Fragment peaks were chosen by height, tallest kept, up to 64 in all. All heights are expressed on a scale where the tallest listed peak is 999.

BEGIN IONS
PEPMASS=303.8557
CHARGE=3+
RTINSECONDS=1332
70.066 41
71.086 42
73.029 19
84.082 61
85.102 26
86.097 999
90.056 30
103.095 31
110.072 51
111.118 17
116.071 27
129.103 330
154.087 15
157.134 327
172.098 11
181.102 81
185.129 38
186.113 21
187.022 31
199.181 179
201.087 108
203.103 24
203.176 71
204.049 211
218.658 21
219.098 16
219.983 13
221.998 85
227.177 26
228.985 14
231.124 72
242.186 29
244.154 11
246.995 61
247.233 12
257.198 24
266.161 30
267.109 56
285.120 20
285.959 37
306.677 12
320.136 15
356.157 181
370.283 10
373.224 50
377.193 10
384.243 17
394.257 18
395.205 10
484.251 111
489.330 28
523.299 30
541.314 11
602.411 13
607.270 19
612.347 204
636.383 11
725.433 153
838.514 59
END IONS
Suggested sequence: ALLKKHEA
Probability: 99%
Mods: none; Formula: C41H72N12O11; Intensity explained: 65%; Backbone bonds with an ion: 7 of 7
What each peak is: imm K-NH3 = 84.082 | imm L/I = 86.097 | y1 = 90.056 | imm H = 110.072 | a2 = 157.134 | b2 = 185.129 | internal-LL-CO = 199.181 | y2-H2O = 201.087 | y2 = 219.098 | internal-LL = 227.177 | internal-LK = 242.186 | internal-KK = 257.198 | internal-KH = 266.161 | internal-HE = 267.109 | y5(2+) = 306.677 | y3 = 356.157 | internal-LKK = 370.283 | internal-KHE-H2O = 377.193 | internal-KKH = 394.257 | internal-KHE = 395.205 | y4 = 484.251 | internal-KKHE = 523.299 | y5 = 612.347 | y6 = 725.433 | y7 = 838.514

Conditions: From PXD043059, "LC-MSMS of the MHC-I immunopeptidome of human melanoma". The sample material stems from Homo sapiens. The sample: extract: MHC class I immunoprecipitated peptides. The peptides were analyzed without enzymatic digestion. Tandem mass spectra were obtained on orbitrap.